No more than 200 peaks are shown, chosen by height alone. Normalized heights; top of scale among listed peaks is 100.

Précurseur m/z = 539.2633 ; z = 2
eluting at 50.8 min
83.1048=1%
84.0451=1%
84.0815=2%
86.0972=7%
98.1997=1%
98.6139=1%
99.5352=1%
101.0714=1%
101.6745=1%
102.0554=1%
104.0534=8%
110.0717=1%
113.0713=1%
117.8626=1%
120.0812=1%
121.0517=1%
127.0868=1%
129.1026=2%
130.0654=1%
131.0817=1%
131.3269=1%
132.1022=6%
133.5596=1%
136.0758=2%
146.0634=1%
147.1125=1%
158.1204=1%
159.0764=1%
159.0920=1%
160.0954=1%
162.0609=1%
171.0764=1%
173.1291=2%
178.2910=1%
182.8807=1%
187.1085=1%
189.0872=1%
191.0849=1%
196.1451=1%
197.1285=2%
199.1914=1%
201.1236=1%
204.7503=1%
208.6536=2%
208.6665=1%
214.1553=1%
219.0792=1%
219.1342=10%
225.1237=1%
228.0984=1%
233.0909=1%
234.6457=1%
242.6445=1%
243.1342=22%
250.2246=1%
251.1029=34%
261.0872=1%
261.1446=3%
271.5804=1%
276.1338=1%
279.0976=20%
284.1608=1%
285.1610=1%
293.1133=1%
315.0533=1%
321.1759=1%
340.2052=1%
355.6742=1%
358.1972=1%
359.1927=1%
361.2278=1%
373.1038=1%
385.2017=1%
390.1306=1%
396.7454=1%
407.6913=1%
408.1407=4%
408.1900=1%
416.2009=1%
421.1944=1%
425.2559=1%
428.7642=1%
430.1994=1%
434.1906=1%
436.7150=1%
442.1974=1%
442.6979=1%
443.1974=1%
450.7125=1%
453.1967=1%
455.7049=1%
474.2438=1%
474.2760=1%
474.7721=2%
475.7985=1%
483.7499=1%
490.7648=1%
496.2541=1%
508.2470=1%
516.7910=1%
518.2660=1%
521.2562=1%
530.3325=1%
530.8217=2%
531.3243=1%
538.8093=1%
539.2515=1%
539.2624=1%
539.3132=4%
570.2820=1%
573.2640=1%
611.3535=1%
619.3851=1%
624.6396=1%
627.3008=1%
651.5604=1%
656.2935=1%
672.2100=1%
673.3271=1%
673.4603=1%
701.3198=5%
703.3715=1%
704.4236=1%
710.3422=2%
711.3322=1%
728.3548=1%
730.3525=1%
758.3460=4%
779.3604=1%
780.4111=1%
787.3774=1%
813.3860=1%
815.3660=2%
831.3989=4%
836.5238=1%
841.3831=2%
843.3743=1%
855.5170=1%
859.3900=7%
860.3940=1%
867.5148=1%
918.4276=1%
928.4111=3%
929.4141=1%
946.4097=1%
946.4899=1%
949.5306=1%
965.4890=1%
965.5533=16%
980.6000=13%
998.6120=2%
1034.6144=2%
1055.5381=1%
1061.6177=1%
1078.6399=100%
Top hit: MPRGMQGTSL (confidence 0.99)
PTMs: none | Elemental formula: C43H76N14O14S2 | Error: +1.3 ppm | Share of listed intensity explained: 19% | Cleavages seen: 7 of 9 | From protein: Protein LMBR1L (LMBR1L, Q6UX01) | Order not fixed by the main ion series: P2-R3, G4-M5
Fragment matches: [(132.10, "y1"), (219.13, "y2"), (946.49, "y9"), (385.20, "b3"), (573.26, "b5"), (701.32, "b6"), (758.35, "b7"), (859.39, "b8"), (430.20, "b8++"), (201.12, "y2-H2O"), (359.19, "y4-H2O"), (841.38, "b8-H2O"), (421.19, "b8-H2O++"), (928.41, "b9-H2O"), (673.33, "a6"), (730.35, "a7"), (831.40, "a8"), (539.26, "prec++"), (84.05, "Imm-Q-NH3"), (86.10, "Imm-L/I"), (101.07, "Imm-Q"), (104.05, "Imm-M"), (860.39, "b8 isotope"), (929.41, "b9-H2O isotope")]

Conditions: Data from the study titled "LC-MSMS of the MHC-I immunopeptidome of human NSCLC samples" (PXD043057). Organism of origin: Homo sapiens. Sample conditions: material: lung tumor tissue; clinical group: non-small cell lung carcinoma; extract: MHC class I immunoprecipitation (W6/32), eluted peptides. The samples were not digested with a protease. Spectra were acquired on orbitrap.